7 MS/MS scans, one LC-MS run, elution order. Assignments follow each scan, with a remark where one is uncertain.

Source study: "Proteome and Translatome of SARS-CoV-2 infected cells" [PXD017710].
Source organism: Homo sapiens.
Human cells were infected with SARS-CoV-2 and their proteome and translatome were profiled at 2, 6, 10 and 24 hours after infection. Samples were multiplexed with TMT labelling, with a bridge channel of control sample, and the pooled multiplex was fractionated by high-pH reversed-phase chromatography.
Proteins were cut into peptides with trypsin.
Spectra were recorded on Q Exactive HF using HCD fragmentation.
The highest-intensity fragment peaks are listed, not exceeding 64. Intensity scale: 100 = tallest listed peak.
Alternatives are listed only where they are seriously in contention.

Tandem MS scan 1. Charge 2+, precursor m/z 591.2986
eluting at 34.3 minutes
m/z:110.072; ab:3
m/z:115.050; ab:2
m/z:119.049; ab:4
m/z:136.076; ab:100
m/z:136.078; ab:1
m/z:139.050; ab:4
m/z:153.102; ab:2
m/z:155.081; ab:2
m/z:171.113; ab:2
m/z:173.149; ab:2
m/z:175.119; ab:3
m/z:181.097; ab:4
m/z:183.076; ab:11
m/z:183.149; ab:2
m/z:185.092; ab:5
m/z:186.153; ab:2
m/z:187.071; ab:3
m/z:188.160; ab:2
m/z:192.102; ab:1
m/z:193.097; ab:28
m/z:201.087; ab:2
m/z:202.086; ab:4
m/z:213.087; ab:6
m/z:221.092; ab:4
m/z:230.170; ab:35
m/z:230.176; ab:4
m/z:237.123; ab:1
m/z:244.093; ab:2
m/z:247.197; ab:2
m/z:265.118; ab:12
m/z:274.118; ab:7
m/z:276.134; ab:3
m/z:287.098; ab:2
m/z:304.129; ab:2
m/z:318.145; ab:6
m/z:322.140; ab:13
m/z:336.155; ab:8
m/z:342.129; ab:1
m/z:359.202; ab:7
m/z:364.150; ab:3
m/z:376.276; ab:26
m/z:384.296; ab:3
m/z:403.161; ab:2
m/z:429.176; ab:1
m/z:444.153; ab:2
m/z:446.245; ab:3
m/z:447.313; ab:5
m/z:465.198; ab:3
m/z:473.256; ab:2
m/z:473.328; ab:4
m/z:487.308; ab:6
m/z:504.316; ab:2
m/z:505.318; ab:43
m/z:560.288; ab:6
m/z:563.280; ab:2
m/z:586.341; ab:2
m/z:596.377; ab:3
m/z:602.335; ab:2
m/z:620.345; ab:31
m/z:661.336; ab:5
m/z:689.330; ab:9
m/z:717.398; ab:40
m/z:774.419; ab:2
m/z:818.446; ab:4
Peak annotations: 376.28 -> y1 | 505.32 -> y2 | 620.35 -> y3 | 717.40 -> y4 | 359.20 -> y4++ | 818.45 -> y5 | 201.09 -> b2 | 364.15 -> b3 | 465.20 -> b4 | 487.31 -> y2-H2O | 602.34 -> y3-H2O | 183.08 -> b2-H2O | 336.16 -> a3 | 185.09 -> int(PD-CO) | 193.10 -> int(GY-CO) | 213.09 -> int(PD) | 221.09 -> int(GY) | 237.12 -> int(YT-CO) | 265.12 -> int(YT) | 304.13 -> int(GYT-H2O) | 322.14 -> int(GYT) | 342.13 -> int(PDE) | 136.08 -> imm(Y) | 230.17 -> intact tag
Proposed peptides: {"[+42.0106]-TGYTPDEK[+229.1629]": "near certain, 99%"}
Molecular formula: C49[13C]4H81N10[15N]O19 | Calculated monoisotopic mass: 1180.5815 Da | Share of listed intensity explained: 76% | Cleavages seen: 6 of 7 | Protein match: NADH dehydrogenase [ubiquinone] 1 beta subcomplex subunit 6 (NDUFB6, O95139) | Precursor neutral mass: 1180.583 Da

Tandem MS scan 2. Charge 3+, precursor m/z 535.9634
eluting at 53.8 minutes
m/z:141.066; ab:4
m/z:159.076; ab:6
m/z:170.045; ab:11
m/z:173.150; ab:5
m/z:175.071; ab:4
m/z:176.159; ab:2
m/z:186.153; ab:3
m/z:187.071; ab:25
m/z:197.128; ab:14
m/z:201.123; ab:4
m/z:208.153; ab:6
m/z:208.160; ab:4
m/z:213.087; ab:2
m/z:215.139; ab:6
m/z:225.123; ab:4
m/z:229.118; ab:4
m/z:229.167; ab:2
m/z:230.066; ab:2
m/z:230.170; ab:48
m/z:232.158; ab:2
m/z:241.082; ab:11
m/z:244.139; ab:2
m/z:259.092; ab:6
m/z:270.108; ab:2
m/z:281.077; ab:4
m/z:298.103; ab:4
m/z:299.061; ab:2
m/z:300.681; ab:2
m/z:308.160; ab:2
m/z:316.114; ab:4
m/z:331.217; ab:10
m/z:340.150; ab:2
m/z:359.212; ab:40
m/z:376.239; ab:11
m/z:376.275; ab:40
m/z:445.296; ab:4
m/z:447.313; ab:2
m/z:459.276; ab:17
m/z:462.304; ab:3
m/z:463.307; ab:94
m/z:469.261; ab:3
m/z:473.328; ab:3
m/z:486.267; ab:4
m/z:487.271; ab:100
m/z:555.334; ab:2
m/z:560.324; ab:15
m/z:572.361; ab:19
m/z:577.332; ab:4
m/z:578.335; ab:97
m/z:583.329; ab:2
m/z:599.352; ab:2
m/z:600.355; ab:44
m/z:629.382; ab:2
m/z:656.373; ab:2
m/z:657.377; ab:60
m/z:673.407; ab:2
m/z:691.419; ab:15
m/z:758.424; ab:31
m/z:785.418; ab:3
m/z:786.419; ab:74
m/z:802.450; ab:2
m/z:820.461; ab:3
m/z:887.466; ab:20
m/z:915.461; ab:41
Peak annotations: 376.28 -> y1 | 463.31 -> y2 | 232.16 -> y2++ | 578.34 -> y3 | 691.42 -> y4 | 820.46 -> y5 | 359.21 -> b1 | 487.27 -> b2 | 600.36 -> b3 | 657.38 -> b4 | 786.42 -> b5 | 915.46 -> b6 | 445.30 -> y2-H2O | 560.32 -> y3-H2O | 673.41 -> y4-H2O | 802.45 -> y5-H2O | 469.26 -> b2-H2O | 583.33 -> b3-NH3 | 331.22 -> a1 | 459.28 -> a2 | 572.36 -> a3 | 629.38 -> a4 | 758.42 -> a5 | 887.47 -> a6 | 159.08 -> int(GE-CO) | 187.07 -> int(GE) | 201.12 -> int(ID-CO) | 229.12 -> int(ID) | 241.08 -> int(EE-H2O) | 259.09 -> int(EE) | 298.10 -> int(GEE-H2O) | 316.11 -> int(GEE) | 230.17 -> intact tag
Proposed peptides: {"[+229.1629]-EQLGEEIDSK[+229.1629]": "near certain, 99%"}
Molecular formula: C63[13C]8H118N14[15N]2O25 | Calculated monoisotopic mass: 1604.8663 Da | Share of listed intensity explained: 87% | Cleavages seen: 9 of 9 | Protein match: Nucleolar RNA helicase 2 (DDX21, Q9NR30) | Precursor neutral mass: 1604.868 Da

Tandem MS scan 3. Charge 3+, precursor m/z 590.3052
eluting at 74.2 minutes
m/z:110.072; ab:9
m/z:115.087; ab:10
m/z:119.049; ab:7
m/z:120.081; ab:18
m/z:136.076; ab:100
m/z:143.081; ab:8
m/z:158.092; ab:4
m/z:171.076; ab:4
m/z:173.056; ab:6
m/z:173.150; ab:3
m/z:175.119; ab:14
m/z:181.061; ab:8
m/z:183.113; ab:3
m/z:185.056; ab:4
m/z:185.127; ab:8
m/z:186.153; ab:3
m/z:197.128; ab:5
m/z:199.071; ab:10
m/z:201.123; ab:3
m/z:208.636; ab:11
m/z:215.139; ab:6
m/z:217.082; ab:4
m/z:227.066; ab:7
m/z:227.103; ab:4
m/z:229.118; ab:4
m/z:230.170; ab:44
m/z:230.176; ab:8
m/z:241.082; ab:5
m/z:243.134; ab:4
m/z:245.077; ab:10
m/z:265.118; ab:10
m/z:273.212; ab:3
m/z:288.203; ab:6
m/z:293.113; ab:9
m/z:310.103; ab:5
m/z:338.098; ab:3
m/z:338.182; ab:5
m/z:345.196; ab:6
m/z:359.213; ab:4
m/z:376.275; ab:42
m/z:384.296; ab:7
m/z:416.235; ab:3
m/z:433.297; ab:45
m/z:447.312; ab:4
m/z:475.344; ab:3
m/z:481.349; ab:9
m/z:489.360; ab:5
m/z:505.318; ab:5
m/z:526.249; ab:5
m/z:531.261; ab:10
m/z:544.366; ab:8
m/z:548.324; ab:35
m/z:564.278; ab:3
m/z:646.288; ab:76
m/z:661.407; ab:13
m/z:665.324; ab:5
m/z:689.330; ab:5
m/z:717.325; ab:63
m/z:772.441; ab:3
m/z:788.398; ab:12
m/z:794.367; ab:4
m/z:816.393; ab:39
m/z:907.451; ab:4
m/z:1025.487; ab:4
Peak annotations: 376.28 -> y1 | 433.30 -> y2 | 548.32 -> y3 | 661.41 -> y4 | 345.20 -> b1 | 416.24 -> b2 | 531.26 -> b3 | 646.29 -> b4 | 717.33 -> b5 | 816.39 -> b6 | 208.64 -> y2-NH3++ | 772.44 -> y5-H2O | 689.33 -> a5 | 788.40 -> a6 | 173.06 -> int(DG) | 201.12 -> int(LD-CO) | 215.14 -> int(EL-CO) | 229.12 -> int(LD) | 243.13 -> int(EL) | 265.12 -> int(YE-CO) | 293.11 -> int(YE) | 136.08 -> imm(Y) | 230.17 -> intact tag
Proposed peptides: {"[+229.1629]-DADDAVYELDGK[+229.1629]": "near certain, 99%"}
Molecular formula: C71[13C]8H123N15[15N]2O28 | Calculated monoisotopic mass: 1767.8933 Da | Share of listed intensity explained: 69% | Cleavages seen: 10 of 11 | Protein match: Serine/arginine-rich splicing factor 5 (SRSF5, Q13243) | Precursor neutral mass: 1767.894 Da

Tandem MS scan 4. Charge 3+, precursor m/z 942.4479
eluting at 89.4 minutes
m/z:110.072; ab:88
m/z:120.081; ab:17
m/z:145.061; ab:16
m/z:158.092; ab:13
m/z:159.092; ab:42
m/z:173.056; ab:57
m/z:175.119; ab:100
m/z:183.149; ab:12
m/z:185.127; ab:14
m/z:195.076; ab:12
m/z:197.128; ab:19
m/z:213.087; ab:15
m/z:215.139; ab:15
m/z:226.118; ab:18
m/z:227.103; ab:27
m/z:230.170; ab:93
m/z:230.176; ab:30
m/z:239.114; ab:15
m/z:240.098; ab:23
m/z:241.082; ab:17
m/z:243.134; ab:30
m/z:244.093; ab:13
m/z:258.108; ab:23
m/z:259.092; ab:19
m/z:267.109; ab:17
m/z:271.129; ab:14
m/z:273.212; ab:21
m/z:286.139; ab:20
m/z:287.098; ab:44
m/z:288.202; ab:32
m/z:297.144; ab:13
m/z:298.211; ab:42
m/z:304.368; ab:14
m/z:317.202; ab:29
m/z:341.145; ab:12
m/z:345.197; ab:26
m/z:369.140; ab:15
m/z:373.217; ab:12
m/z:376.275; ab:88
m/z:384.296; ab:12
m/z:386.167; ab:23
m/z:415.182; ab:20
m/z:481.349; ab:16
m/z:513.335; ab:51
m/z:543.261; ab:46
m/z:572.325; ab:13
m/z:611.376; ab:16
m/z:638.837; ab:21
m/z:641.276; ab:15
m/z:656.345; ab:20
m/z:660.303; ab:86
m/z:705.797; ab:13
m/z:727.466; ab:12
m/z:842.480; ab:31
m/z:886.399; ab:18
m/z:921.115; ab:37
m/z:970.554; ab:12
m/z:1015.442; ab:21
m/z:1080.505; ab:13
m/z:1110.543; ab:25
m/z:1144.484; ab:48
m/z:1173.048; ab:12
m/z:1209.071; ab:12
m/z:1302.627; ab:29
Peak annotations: 175.12 -> y1 | 638.84 -> y10++ | 345.20 -> b1 | 158.09 -> y1-NH3 | 543.26 -> b3-CH4SO | 656.35 -> b4-CH4SO | 317.20 -> a1 | 921.12 -> prec-CH4SO+++ | 159.09 -> imm(W) | 230.17 -> intact tag
Proposed peptides: {"[+229.1629]-DM[+15.9949]DLWEQQEEERITTMQLER": "toss-up, 45%", "[+229.1629]-DMDLWEQQEEERITTM[+15.9949]QLER": "long shot, 15%"}
Positional isomers that this scan does not fully resolve.
Precursor neutral mass: 2824.322 Da

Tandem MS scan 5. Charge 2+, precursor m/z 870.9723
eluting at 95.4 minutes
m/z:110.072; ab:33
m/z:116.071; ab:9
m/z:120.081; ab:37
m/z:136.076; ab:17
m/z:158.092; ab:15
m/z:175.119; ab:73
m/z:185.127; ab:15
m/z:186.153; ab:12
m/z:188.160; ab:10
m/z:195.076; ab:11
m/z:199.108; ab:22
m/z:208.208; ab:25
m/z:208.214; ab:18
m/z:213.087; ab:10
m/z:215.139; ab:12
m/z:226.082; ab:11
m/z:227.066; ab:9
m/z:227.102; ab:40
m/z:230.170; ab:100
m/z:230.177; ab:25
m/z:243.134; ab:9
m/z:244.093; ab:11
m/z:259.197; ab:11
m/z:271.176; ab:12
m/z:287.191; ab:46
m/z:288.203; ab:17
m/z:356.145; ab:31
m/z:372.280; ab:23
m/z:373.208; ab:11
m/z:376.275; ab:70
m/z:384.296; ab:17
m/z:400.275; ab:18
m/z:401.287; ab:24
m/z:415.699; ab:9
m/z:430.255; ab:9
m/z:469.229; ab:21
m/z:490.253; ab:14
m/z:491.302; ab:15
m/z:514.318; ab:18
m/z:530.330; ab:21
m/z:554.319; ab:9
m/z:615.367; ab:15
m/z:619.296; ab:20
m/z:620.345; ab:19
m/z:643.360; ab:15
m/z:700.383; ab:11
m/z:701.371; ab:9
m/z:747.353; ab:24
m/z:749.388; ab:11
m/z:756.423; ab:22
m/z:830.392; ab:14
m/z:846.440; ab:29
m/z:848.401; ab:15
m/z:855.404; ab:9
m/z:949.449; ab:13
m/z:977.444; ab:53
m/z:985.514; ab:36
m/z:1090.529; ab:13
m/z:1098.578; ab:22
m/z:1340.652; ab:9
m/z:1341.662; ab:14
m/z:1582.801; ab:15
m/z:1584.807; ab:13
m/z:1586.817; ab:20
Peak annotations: 175.12 -> y1 | 288.20 -> y2 | 401.29 -> y3 | 530.33 -> y4 | 756.42 -> y6 | 1098.58 -> y10 | 1341.66 -> y12 | 287.19 -> b1 | 400.28 -> b2 | 514.32 -> b3 | 643.36 -> b4 | 700.38 -> b5 | 985.51 -> b8 | 1340.65 -> b11 | 158.09 -> y1-NH3 | 271.18 -> y2-NH3 | 855.40 -> b7-NH3 | 259.20 -> a1 | 372.28 -> a2 | 615.37 -> a4 | 226.08 -> int(EGG-H2O) | 244.09 -> int(EGG) | 356.15 -> int(PEE) | 469.23 -> int(LPEE) | 230.17 -> intact tag
Proposed peptides: {"[+229.1629]-GINEGGDLPEELLR": "near certain, 99%"}
Molecular formula: C72[13C]4H126N19[15N]O26 | Calculated monoisotopic mass: 1739.9257 Da | Share of listed intensity explained: 45% | Cleavages seen: 10 of 13 | Precursor neutral mass: 1739.930 Da

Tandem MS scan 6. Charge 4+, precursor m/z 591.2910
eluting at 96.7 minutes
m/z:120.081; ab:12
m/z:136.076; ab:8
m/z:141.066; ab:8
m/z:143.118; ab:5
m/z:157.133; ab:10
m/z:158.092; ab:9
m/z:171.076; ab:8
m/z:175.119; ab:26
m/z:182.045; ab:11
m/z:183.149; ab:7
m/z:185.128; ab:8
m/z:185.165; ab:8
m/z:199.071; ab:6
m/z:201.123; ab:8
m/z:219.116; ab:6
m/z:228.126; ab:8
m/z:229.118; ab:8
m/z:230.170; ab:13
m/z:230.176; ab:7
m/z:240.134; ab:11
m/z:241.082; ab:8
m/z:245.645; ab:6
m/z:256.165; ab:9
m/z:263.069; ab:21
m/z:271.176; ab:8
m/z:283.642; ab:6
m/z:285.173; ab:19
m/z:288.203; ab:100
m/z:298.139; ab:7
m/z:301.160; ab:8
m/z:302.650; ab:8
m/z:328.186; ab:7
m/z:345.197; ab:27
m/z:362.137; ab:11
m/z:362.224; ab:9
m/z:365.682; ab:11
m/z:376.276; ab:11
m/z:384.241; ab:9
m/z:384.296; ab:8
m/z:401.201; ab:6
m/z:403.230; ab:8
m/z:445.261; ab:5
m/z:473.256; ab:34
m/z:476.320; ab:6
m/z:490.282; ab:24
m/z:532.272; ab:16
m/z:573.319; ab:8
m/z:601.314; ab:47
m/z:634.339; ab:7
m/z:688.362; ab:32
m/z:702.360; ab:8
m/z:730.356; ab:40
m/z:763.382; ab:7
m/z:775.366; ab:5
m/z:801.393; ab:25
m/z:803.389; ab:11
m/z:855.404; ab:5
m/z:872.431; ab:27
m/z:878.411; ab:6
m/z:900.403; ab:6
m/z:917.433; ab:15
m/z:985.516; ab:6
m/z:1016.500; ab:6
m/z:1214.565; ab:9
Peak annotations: 175.12 -> y1 | 288.20 -> y2 | 403.23 -> y3 | 532.27 -> y4 | 688.36 -> y6 | 803.39 -> y7 | 917.43 -> y8 | 1016.50 -> y9 | 345.20 -> b1 | 473.26 -> b2 | 601.31 -> b3 | 730.36 -> b4 | 801.39 -> b5 | 872.43 -> b6 | 985.52 -> b7 | 158.09 -> y1-NH3 | 271.18 -> y2-NH3 | 900.40 -> y8-NH3 | 1214.57 -> y11-CH4SO | 855.40 -> b6-NH3 | 445.26 -> a2 | 573.32 -> a3 | 702.36 -> a4 | 157.13 -> int(AL-CO) | 185.13 -> int(AL) | 201.12 -> int(VE-CO) | 229.12 -> int(VE) | 256.17 -> int(AAL) | 263.07 -> int(DM[+15.9949]) | 328.19 -> int(LVD) | 362.14 -> int(VDM[+15.9949]) | 230.17 -> intact tag
Proposed peptides: {"[+229.1629]-DQQEAALVDM[+15.9949]VNDGVEDLR": "near certain, 99%"}
Molecular formula: C94[13C]4H161N26[15N]O38S | Calculated monoisotopic mass: 2361.1321 Da | Share of listed intensity explained: 68% | Cleavages seen: 15 of 18 | Protein match: Glutathione S-transferase P (GSTP1, P09211) | Precursor neutral mass: 2361.135 Da

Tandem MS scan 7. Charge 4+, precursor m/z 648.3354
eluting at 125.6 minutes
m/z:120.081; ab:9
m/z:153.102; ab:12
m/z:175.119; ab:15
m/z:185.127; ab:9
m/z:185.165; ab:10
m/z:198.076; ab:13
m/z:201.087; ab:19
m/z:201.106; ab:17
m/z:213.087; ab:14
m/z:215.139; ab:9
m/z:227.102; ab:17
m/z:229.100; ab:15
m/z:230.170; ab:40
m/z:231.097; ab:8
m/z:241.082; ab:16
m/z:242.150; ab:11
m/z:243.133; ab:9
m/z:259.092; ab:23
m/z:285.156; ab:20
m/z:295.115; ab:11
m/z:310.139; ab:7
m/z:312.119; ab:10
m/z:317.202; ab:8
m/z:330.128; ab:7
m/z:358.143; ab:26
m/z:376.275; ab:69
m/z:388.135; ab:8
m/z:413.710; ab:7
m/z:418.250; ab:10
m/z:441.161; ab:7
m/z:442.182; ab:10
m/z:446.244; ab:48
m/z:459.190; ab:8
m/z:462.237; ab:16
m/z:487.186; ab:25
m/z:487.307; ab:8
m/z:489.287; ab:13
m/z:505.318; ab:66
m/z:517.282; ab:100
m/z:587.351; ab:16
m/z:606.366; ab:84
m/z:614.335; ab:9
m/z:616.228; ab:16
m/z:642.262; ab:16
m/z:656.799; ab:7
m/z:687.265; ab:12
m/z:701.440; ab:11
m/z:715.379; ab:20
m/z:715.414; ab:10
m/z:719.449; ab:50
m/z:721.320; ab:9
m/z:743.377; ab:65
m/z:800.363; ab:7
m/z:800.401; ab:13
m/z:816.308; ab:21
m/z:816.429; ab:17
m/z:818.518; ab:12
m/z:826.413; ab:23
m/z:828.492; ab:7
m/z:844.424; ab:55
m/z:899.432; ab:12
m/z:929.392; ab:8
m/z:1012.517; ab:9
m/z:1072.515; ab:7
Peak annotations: 376.28 -> y1 | 505.32 -> y2 | 606.37 -> y3 | 719.45 -> y4 | 818.52 -> y5 | 317.20 -> b1 | 446.24 -> b2 | 517.28 -> b3 | 614.34 -> b4 | 743.38 -> b5 | 844.42 -> b6 | 1072.52 -> b8 | 487.31 -> y2-H2O | 701.44 -> y4-H2O | 816.43 -> y12-H2O++ | 826.41 -> b6-H2O | 418.25 -> a2 | 489.29 -> a3 | 715.38 -> a5 | 201.09 -> int(EA) | 201.11 -> int(PM-CO) | 213.09 -> int(ET-H2O) | 215.14 -> int(LT) | 227.10 -> int(PE) | 229.10 -> int(PM) | 231.10 -> int(ET) | 241.08 -> int(EE-H2O) | 243.13 -> int(EL) | 259.09 -> int(EE) | 312.12 -> int(EEA-H2O) | 330.13 -> int(EEA) | 358.14 -> int(PME) | 388.14 -> int(EEE) | 459.19 -> int(ETPM) | 487.19 -> int(PMEE) | 616.23 -> int(PMEEE) | 687.27 -> int(PMEEEA) | 230.17 -> intact tag
Proposed peptides: {"[+229.1629]-SEAPETPMEEEAELVLTEK[+229.1629]": "near certain, 99%"}
Molecular formula: C106[13C]8H186N22[15N]2O41S | Calculated monoisotopic mass: 2589.3137 Da | Share of listed intensity explained: 77% | Cleavages seen: 12 of 18 | Protein match: RRP12-like protein (RRP12, Q5JTH9) | Precursor neutral mass: 2589.312 Da